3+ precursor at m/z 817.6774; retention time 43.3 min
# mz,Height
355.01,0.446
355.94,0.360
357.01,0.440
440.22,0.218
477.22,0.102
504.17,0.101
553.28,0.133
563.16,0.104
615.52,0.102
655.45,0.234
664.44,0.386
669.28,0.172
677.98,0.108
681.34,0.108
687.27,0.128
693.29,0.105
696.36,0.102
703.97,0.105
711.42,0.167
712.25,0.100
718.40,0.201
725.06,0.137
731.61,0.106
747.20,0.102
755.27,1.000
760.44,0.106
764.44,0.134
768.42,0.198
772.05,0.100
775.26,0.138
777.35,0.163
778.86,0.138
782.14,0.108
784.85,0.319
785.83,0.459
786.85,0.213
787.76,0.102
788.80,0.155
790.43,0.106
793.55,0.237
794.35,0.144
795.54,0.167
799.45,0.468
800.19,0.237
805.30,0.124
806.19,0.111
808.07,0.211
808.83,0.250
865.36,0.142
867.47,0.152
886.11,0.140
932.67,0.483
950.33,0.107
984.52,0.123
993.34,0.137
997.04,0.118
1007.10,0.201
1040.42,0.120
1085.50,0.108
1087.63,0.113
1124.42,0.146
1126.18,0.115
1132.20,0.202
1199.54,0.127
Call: MQAQMQM[Oxidation]QMQGGDSDSGALGQHV
Chance of being right: 80%
Other candidates: MQAQM[Oxidation]QMQMQGGDSDSGALGQHV - 10%
Same sequence; the site is what is uncertain.
Protein match: Septin-2 (Septin2, P42208)
Position in protein: 339-361
Observed mass: 2450.010 Da
Annotated peaks, assuming the first:
y4 440.22
y5 553.28
b11++ or y14-H2O++ 655.45
y14++ 664.44
y7 681.34
b6 718.40
y8 768.42
b14++ 784.85
b7 865.36
y17++ 867.47
b16++ 886.11
b8 993.34
y19++ 997.04
y11 1085.50
b9 1124.42
y13 1199.54

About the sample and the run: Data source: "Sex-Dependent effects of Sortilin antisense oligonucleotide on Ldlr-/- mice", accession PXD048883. Species of origin: Mus musculus. Experimental condition: material: aortic arch; genotype: Ldlr knockout; medium: high-fat diet; time: 15 weeks of treatment; treatment: control antisense oligonucleotide (ASO-CT). Proteins were cut into peptides with trypsin. Mass spectrometer: Orbitrap Fusion Lumos. Fragmentation method: CID. Fragments were measured at unit resolution, so match them within 0.5 m/z.